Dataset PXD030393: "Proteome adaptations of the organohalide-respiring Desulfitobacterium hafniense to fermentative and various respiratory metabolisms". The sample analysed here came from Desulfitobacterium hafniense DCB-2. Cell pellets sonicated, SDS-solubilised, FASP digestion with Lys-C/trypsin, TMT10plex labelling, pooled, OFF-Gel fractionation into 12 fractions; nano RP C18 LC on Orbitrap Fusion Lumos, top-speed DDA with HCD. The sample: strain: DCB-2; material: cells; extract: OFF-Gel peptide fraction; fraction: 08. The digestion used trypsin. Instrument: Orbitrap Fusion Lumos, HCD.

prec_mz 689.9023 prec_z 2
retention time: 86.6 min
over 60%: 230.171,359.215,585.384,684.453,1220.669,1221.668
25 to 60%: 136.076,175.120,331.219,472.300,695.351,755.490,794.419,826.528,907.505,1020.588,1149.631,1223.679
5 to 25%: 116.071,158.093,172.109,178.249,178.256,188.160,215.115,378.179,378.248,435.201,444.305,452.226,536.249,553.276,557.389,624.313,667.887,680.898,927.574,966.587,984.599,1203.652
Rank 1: [TMT6plex]-EILVAATGYGR
Est. probability: 0.99
Also possible: -
Elemental formula: C59[13C]4H104N15[15N]O18; Precursor error: +5.9 ppm; Explained intensity: 74%; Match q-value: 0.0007; Source protein: CoA-substrate-specific enzyme activase (Dhaf_3911, B8FSD8); Residues: 58-68; Organism: Desulfitobacterium hafniense; Precursor neutral mass: 1377.790 Da; Stretches of unproven order: Y9-G10
Assigned peaks: imm(Y) = 136.08; y1-NH3 = 158.09; y1 = 175.12; y2-NH3 = 215.12; cleaved tag = 230.17; a1 = 331.22; b1 = 359.22; y3-NH3 = 378.18; y4-NH3 = 435.20; a2 = 444.31; y4 = 452.23; b2 = 472.30; y5-NH3 = 536.25; y5 = 553.28; a3 = 557.39; b3 = 585.38; y6 = 624.31; parent-H2O²⁺ = 680.90; b4 = 684.45; y7 = 695.35; b5 = 755.49; y8 = 794.42; b6 = 826.53; y9 = 907.51; b7 = 927.57; b8-H2O = 966.59; b8 = 984.60; y10 = 1020.59